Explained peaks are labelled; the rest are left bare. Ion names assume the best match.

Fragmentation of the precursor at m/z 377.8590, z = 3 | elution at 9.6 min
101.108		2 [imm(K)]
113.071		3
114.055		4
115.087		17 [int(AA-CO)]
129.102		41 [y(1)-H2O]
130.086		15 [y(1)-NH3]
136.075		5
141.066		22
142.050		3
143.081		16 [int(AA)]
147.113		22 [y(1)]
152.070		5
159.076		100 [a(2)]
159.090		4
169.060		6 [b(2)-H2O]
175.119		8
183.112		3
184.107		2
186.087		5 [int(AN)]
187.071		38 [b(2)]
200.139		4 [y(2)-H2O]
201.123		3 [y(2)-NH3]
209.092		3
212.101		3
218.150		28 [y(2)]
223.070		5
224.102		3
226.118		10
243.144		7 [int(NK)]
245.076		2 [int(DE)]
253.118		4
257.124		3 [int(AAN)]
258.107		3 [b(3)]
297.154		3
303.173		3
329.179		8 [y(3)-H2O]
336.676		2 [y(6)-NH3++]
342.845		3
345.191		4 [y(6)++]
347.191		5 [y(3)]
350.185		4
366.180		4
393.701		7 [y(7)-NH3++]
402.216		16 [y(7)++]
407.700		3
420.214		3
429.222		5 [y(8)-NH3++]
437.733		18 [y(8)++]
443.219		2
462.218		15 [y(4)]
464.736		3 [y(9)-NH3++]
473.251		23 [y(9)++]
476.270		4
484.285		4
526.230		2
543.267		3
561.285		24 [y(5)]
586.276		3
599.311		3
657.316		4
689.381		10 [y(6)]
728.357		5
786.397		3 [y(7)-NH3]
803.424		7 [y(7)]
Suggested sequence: DAAANKVDEAK (0.99)
Formula: C46H78N14O19 | Theoretical neutral mass: 1130.5568 Da | Explained intensity: 77% | Bonds covered: 9 of 10 | Protein match: Uncharacterized protein (Mp_5g23710, A0AAF6BLK4) | Protein's organism: Marchantia polymorpha | Order taken from the database: D1-A2

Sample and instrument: The specimen is from Marchantia polymorpha. Digestion enzyme: trypsin. These are HCD spectra acquired on Q Exactive Plus.